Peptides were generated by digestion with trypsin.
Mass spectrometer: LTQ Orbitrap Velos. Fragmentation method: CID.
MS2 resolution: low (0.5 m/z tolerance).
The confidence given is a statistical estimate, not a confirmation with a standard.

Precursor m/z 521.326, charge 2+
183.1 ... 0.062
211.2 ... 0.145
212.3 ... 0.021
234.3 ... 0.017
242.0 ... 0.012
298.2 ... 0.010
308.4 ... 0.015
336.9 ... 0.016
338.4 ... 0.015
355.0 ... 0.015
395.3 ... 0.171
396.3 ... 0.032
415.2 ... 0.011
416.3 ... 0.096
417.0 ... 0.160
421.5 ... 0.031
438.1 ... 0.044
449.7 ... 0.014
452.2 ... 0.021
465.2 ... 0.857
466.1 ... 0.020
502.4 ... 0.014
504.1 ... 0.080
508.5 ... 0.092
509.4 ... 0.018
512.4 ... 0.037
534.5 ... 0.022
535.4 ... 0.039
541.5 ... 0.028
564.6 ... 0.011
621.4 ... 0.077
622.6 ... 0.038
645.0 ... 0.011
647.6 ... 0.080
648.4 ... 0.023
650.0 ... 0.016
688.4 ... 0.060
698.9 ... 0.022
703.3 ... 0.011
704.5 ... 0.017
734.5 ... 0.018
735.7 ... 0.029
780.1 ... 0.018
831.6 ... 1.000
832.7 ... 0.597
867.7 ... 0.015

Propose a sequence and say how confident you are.
LPPIILGYR
Estimated confidence: almost certain, 99%
Alternative assignments: none found

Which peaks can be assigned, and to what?
395.3 = y3, 508.5 = y4, 621.4 = y5, 831.6 = y7, 416.3 = y7++, 465.2 = y8++, 211.2 = b2, 421.5 = b4, 534.5 = b5, 647.6 = b6, 512.4 = p-H2O++, 396.3 = y3 isotope, 509.4 = y4 isotope, 622.6 = y5 isotope, 648.4 = b6 isotope, 832.7 = y7 isotope

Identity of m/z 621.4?
At m/z 621.4: y5, corresponding to the last 5 residues (ILGYR), charge 1+.